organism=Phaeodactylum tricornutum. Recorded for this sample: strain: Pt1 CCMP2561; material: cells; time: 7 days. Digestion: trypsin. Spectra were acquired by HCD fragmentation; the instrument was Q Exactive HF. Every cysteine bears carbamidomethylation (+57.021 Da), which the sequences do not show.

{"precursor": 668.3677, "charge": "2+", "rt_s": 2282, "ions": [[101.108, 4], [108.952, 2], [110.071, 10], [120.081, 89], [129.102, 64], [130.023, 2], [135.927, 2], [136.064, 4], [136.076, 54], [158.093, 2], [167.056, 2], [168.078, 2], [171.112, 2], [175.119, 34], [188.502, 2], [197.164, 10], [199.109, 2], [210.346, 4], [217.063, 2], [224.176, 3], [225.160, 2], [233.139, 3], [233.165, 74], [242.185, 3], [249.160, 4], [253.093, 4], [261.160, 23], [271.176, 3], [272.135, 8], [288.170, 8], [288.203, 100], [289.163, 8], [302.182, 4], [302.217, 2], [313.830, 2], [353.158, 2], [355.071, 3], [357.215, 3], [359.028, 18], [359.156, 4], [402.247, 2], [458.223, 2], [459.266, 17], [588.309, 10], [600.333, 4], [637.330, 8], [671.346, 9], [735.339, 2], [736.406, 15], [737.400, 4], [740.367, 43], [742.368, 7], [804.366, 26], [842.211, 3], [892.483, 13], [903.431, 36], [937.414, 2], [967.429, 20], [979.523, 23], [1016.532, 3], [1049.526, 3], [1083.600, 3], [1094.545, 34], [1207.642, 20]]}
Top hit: KLDSGVVYADIR
Probability: 0.99
PTMs: none; Calculated mass: 1334.7194 Da; Precursor mass error: +1.1 ppm; Cleavages seen: 8 of 11; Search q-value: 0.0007; Organism: Phaeodactylum tricornutum
Marked peaks: 288.203 y2, 136.076 immonium Y, 1094.545 y10, 175.119 y1, 979.523 y9, 1207.642 y11, 736.406 y6, 892.483 y8, 637.330 y5, 101.108 a1, 359.156 int DSGV, 600.333 b6, 224.176 b2-18, 242.185 b2, 357.215 b3, 271.176 y2-17, 225.160 b2-17, 158.093 y1-17